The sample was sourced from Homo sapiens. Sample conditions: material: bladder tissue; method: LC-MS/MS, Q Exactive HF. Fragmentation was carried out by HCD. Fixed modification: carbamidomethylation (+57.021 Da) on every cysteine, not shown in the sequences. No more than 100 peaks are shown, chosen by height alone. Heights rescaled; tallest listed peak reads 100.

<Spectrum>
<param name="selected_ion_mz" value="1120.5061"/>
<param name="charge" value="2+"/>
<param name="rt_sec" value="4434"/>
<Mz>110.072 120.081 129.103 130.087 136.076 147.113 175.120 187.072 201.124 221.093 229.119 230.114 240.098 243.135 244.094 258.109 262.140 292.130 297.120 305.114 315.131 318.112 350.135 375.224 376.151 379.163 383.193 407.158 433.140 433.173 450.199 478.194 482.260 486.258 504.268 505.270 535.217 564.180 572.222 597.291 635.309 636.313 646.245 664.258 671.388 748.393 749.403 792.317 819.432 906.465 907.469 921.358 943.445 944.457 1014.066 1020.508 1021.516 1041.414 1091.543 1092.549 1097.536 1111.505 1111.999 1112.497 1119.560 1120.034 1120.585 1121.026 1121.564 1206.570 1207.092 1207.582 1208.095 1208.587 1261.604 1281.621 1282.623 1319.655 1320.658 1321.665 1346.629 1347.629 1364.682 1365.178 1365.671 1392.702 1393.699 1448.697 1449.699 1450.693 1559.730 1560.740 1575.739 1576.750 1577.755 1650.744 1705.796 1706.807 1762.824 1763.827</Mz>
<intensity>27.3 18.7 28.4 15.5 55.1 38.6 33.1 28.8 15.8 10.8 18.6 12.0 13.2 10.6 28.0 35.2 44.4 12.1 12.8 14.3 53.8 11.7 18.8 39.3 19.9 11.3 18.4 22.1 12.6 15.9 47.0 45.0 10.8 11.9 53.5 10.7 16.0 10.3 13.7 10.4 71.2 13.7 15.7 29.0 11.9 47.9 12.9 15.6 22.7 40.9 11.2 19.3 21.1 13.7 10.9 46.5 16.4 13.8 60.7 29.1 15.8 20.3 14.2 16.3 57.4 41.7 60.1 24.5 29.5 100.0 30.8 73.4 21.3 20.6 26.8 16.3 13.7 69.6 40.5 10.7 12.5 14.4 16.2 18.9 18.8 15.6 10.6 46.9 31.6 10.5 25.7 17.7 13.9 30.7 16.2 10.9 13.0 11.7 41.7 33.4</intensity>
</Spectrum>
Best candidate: ADAGYGEQELDANSALMELDK, confident
PTMs: none | Elemental formula: C93H146N24O38S | Theoretical neutral mass: 2238.9951 Da | Protein: Integrator complex subunit 7 (INTS7, Q9NVH2) | Observed mass: 2238.998 Da
Fragment matches:
- y1, 147.113
- y2, 262.140
- y3, 375.224
- y4, 504.268
- y5, 635.309
- y6, 748.393
- y7, 819.432
- y8, 906.465
- y9, 1020.508
- y10, 1091.543
- y11, 1206.570
- y12, 1319.655
- y13, 1448.697
- y14, 1576.750
- y15, 1705.796
- y16, 1762.824
- b2, 187.072
- b3, 258.109
- b4, 315.131
- b5, 478.194
- b6, 535.217
- b7, 664.258
- b8, 792.317
- b9, 921.358
- y1-H2O, 129.103
- y1-NH3, 130.087
- y4-H2O, 486.258
- y14-NH3, 1559.730
- b3-H2O, 240.098
- b4-H2O, 297.120
- b7-H2O, 646.245
- a3, 230.114
- a5, 450.199
- precursor-H2O²⁺, 1111.505
- int. LD-CO, 201.124
- int. GY, 221.093
- int. LD, 229.119
- int. EL, 243.135
- int. DAG, 244.094
- int. AGY, 292.130
- int. YGE, 350.135
- int. DAGY, 407.158
- imm Y, 136.076
- y4 13C, 505.270
- y5 13C, 636.313
- y6 13C, 749.403
- y8 13C, 907.469
- y9 13C, 1021.516
- y10 13C, 1092.549
- precursor-H2O²⁺ 13C, 1111.999
- precursor-H2O²⁺ 13C2, 1112.497
- y11 13C, 1207.582
- y11 13C2, 1208.587
- y12 13C, 1320.658
- y12 13C2, 1321.665
- y13 13C, 1449.699
- y13 13C2, 1450.693
- y14-NH3 13C, 1560.740
- y14 13C, 1577.755
- y15 13C, 1706.807
- y16 13C, 1763.827